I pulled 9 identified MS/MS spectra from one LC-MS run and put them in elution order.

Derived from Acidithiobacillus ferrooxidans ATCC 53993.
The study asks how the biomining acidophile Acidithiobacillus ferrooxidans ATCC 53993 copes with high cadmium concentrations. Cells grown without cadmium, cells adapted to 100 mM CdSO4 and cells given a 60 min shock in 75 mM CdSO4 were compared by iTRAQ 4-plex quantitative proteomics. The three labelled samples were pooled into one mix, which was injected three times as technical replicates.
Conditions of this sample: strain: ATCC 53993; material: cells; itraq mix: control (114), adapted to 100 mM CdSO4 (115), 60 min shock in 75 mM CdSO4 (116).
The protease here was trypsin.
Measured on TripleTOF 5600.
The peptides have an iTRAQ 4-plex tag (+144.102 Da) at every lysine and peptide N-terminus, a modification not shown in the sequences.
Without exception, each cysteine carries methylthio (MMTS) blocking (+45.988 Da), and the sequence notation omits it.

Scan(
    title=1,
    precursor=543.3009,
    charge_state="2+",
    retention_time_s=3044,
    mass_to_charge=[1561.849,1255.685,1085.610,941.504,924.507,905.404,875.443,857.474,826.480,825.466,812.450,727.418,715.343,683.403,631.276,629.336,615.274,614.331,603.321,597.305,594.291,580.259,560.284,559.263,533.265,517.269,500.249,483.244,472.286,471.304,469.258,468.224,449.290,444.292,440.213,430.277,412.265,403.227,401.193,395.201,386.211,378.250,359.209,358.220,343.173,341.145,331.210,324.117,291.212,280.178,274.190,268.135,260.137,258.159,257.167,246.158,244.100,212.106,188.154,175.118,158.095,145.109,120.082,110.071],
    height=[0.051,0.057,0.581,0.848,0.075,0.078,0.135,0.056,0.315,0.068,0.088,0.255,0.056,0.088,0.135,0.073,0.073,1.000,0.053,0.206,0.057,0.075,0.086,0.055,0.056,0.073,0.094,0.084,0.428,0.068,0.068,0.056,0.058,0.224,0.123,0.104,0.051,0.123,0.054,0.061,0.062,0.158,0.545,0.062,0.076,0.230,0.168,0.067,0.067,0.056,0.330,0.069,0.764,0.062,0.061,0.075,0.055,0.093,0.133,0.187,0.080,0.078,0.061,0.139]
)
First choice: DVIPNEVR [firm, 99%]
Identified fragments:
y1 175.118
y2 274.190
y3 403.227
y4 517.269
y5 614.331
y6 727.418
y7 826.480
b1 260.137
b2 359.209
b3 472.286
y1-NH3 158.095
y4-NH3 500.249
y5-NH3 597.305
a2 331.210
a3 444.292
precursor 1085.610
PNE internal 341.145
PNEV internal 440.213
intact tag 145.109

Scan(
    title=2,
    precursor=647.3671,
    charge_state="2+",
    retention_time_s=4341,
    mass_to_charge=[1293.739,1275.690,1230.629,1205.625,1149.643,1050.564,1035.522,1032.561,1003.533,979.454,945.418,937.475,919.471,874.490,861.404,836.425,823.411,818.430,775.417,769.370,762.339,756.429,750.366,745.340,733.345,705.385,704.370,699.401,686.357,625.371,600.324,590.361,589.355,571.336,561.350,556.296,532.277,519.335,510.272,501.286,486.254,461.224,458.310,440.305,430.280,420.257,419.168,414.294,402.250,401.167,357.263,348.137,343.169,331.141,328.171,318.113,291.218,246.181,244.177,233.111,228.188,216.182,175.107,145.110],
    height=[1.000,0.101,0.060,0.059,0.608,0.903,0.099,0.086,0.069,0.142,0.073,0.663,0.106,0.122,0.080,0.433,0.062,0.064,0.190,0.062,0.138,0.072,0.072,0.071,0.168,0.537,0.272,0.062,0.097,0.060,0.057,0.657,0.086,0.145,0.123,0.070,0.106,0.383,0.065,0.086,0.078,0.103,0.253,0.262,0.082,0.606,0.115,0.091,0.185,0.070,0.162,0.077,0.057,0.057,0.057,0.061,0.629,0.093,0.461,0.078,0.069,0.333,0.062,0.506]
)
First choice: VLTMDAVEK [firm, 99%]
Source protein: Transketolase (tkt-2, B7JBD0)
Identified fragments:
y1 291.218
y2 420.257
y3 519.335
y4 590.361
y5 705.385
y6 836.425
y7 937.475
y8 1050.564
b1 244.177
b2 357.263
b3 458.310
b4 589.355
b5 704.370
b6 775.417
b7 874.490
b8 1003.533
y2-H2O 402.250
y6-H2O 818.430
y7-H2O 919.471
y8-H2O 1032.561
b3-H2O 440.305
b4-H2O 571.336
b5-H2O 686.357
a1 216.182
precursor 1293.739
MDA internal 318.113
intact tag 145.110

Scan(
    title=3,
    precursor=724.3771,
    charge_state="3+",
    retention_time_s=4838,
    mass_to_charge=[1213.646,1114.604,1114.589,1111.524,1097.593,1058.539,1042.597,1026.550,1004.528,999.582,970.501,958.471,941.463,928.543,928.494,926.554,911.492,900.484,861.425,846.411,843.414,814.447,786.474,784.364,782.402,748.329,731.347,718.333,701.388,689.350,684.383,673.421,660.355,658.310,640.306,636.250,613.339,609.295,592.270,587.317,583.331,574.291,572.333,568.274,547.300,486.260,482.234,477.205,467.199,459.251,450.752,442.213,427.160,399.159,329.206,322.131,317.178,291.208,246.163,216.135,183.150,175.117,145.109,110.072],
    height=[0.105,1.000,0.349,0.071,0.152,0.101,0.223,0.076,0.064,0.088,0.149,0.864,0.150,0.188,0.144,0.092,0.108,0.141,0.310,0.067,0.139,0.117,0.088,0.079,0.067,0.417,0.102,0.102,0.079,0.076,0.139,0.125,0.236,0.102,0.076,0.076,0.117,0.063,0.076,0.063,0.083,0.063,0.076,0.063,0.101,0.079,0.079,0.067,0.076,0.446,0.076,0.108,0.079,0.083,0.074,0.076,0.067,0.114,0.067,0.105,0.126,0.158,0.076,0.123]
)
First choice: AVRETLNADVPLSSDHFR [good, 90%]
Source protein: Aldehyde dehydrogenase (DN052_15155, A0A2W1KBF7)
Identified fragments:
y1 175.117
y3 459.251
y6 748.329
y7 861.425
y8 958.471
b7 928.543
b8 999.582
b9 1114.604
b10 1213.646
y3-NH3 442.213
y7-H2O 843.414
y8-NH3 941.463
b4-NH3 583.331
b5-NH3 684.383
b7-NH3 911.492
SSDH internal 427.160
imm H 110.072
intact tag 145.109

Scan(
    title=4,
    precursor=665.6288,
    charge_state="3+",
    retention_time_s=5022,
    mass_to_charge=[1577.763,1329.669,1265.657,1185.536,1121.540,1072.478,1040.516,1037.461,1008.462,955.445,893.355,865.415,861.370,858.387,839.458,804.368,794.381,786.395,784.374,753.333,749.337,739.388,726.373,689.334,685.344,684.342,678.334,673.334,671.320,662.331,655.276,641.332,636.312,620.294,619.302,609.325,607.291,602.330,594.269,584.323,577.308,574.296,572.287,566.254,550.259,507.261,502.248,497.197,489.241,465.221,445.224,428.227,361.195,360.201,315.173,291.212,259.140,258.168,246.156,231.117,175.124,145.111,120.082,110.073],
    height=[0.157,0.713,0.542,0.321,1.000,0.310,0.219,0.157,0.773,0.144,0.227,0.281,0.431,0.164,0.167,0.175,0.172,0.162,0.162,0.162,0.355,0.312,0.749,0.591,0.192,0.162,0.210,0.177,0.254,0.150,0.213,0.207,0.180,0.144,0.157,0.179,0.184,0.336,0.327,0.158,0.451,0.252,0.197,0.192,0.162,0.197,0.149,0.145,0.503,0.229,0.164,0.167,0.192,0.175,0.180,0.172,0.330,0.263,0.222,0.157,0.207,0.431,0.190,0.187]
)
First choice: NTEMEQFTQAM[+15.9949]YDAR [good, 90%]
Identified fragments:
y2 246.156
b2 360.201
b3 489.241
b4 620.294
b5 749.337
imm F 120.082
intact tag 145.111

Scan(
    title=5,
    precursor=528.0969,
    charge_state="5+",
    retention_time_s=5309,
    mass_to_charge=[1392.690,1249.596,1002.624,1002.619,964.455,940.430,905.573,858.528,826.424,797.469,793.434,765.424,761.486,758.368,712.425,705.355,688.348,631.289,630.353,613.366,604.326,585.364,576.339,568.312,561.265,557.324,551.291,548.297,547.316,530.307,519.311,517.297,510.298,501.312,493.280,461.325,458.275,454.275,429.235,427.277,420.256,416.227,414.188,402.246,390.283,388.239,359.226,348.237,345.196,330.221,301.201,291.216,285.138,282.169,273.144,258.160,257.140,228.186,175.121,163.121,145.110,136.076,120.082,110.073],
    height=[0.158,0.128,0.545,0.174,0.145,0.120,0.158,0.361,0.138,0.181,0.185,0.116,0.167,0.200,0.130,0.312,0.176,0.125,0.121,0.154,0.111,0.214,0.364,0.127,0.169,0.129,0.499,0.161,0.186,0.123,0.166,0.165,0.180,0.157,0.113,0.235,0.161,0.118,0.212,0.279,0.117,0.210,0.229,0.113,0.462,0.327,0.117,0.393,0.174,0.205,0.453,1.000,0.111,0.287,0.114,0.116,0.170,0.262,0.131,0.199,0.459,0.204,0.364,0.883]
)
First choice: HFFEHYKDLEPGKWVK [firm, 99%]
Source protein: Inorganic pyrophosphatase (ppa, B7J515)
Identified fragments:
y1 291.216
y2 390.283
y5 905.573
y6 1002.624
b1 282.169
b2 429.235
b4 705.355
b8 1392.690
b8-NH3(2+) 688.348
PGK internal 427.277
KDL internal 501.312
YKD internal 551.291
KDLE internal 630.353
PGKWV internal 712.425
imm H 110.073
imm F 120.082
imm Y 136.076
intact tag 145.110

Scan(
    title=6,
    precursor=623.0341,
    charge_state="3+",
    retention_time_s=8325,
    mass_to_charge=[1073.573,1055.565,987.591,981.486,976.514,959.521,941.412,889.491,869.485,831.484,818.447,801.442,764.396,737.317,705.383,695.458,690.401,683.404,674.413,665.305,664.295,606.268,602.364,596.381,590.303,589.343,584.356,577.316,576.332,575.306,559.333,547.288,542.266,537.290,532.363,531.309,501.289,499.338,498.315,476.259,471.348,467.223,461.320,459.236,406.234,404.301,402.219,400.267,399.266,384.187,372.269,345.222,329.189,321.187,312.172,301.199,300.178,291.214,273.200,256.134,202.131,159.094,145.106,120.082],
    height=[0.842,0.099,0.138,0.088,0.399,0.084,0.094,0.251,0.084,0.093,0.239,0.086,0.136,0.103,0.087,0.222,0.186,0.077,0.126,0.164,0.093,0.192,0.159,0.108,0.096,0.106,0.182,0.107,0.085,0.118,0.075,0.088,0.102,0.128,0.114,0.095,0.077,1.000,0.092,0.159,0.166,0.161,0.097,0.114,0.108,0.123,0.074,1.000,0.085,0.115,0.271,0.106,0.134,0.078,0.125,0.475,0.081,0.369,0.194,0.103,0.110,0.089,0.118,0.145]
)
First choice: GVVVPVVPSAQTLFGPR [firm, 99%]
Source protein: NHL repeat protein (DN052_04090, A0A2W1K616)
Identified fragments:
y3 329.189
y4 476.259
y5 589.343
y6 690.401
y7 818.447
y8 889.491
y9 976.514
y10 1073.573
y10(2+) 537.290
b1 202.131
b2 301.199
b3 400.267
b4 499.338
b5 596.381
b6 695.458
y3-NH3 312.172
y4-NH3 459.236
y10-H2O 1055.565
a2 273.200
a3 372.269
PSAQ internal 384.187
imm F 120.082

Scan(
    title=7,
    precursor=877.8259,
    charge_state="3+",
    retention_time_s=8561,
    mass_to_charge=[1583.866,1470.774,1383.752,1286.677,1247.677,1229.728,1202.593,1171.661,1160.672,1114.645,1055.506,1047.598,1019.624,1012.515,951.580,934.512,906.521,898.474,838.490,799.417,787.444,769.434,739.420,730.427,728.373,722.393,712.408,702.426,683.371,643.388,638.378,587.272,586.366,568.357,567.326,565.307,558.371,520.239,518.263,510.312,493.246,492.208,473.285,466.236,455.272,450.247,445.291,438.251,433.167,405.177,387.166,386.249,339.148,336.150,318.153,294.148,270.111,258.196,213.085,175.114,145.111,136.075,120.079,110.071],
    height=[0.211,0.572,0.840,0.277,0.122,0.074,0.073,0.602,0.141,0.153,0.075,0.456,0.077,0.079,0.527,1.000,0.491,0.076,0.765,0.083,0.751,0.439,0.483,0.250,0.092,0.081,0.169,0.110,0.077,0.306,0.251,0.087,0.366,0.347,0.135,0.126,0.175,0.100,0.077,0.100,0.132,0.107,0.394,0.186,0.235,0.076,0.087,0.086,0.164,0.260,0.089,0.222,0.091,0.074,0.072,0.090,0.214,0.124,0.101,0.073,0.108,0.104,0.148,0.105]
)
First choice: IQSLGSGFIISPDGYIVTAGHVVR with an M+1 precursor [good, 90%]
Identified fragments:
y4 510.312
y5 567.326
y6 638.378
y7 739.420
y8 838.490
y9 951.580
y10 1114.645
y11 1171.661
y12 1286.677
y13 1383.752
y14 1470.774
y15 1583.866
b1 258.196
b2 386.249
b3 473.285
b4 586.366
b5 643.388
b6 730.427
b7 787.444
b8 934.512
b9 1047.598
b10 1160.672
y7-NH3 722.393
y13-H2O(2+) 683.371
b3-H2O 455.272
b4-H2O 568.357
b6-H2O 712.408
b7-H2O 769.434
a3 445.291
a4 558.371
a6 702.426
a8 906.521
PD internal 213.085
PDG internal 270.111
imm H 110.071
imm F 120.079
imm Y 136.075
intact tag 145.111

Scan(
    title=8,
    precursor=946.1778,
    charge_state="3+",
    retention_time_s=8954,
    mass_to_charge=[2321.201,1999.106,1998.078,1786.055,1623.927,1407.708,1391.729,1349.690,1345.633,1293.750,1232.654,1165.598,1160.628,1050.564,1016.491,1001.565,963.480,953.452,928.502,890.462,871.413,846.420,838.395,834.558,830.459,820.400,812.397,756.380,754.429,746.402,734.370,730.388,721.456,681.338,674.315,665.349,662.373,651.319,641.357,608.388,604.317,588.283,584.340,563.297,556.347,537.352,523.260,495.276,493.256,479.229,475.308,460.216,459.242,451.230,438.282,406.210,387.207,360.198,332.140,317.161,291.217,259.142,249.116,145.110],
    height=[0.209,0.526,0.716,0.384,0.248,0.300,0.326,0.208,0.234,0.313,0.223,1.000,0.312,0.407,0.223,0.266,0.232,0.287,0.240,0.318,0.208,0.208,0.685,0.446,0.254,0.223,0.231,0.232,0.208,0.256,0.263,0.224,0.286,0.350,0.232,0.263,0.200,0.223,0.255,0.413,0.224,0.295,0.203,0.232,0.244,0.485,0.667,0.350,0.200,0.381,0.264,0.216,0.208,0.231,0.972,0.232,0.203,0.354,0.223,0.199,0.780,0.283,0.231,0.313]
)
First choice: NTYWEPDYSVKDTDILAVFK [good, 90%]
Identified fragments:
y1 291.217
y2 438.282
y3 537.352
y4 608.388
y6 834.558
y12 1623.927
y15 1999.106
b2 360.198
b3 523.260
b5 838.395
a3 495.276
intact tag 145.110

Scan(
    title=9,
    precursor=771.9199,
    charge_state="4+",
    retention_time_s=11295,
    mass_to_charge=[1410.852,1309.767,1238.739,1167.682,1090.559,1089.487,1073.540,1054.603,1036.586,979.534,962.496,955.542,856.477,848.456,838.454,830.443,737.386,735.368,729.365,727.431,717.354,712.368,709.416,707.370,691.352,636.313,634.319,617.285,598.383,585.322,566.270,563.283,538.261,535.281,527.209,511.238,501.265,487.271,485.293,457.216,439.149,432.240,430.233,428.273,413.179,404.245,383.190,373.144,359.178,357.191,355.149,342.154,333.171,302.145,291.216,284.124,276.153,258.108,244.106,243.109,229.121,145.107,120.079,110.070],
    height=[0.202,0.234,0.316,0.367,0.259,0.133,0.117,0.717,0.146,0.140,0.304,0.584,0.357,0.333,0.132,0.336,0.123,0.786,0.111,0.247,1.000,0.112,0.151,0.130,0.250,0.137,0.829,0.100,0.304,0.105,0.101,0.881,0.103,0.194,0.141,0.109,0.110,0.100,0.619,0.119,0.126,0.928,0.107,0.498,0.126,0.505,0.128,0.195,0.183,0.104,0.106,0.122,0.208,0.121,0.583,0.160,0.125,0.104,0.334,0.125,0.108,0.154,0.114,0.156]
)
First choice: MGVMATINQVIDQETAAIVVEELGHK [firm, 99%]
Source protein: Translation initiation factor IF-2 (infB, A0A179BF13)
Identified fragments:
y1 291.216
y2 428.273
y3 485.293
y4 598.383
y5 727.431
y6 856.477
y7 955.542
y8 1054.603
y9 1167.682
y10 1238.739
y11 1309.767
b1 276.153
b2 333.171
b3 432.240
b4 563.283
b5 634.319
b6 735.368
b7 848.456
b8 962.496
b9 1090.559
y5-H2O 709.416
y6-H2O 838.454
y8-H2O 1036.586
b6-H2O 717.354
b7-H2O 830.443
b9-NH3 1073.540
a3 404.245
a6 707.370
ID internal 229.121
NQ internal 243.109
QE internal 258.108
GVMA internal 359.178
imm H 110.070